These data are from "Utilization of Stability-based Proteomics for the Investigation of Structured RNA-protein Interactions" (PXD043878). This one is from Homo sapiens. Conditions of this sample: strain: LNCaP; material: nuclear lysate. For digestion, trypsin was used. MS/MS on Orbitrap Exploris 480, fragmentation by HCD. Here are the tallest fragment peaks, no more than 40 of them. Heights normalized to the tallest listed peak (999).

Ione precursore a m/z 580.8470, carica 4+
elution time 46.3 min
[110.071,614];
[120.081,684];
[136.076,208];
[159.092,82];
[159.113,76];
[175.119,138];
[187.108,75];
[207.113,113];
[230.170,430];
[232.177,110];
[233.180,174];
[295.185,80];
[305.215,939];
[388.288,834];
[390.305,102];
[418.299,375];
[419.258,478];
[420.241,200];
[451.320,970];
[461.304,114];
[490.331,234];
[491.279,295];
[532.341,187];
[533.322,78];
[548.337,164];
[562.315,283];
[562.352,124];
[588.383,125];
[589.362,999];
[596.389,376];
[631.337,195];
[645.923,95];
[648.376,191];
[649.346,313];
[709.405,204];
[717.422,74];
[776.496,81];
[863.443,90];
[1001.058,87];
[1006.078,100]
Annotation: 451.320 is y(1), 709.405 is y(3), 419.258 is b(1), 532.341 is b(2), 589.362 is b(3), 596.389 is b(6)²⁺, 645.923 is b(7)²⁺, 562.352 is y(2)-H2O, 120.081 is Imm-F, 305.215 is cleaved tag
Candidate: (+304.21)-NLGIGK(+304.21)VSSFEEK(+304.21)
Match probability: 99%
Other contenders: n/a
Monoisotopic mass: 2319.3620 Da
Error: -1.3 ppm
Intensity explained: 46%
Bond coverage: 7 of 12
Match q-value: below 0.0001
Protein: Malate dehydrogenase, mitochondrial (MDH2, P40926)
Order not shown by the fragments: I4-K6, S8-F10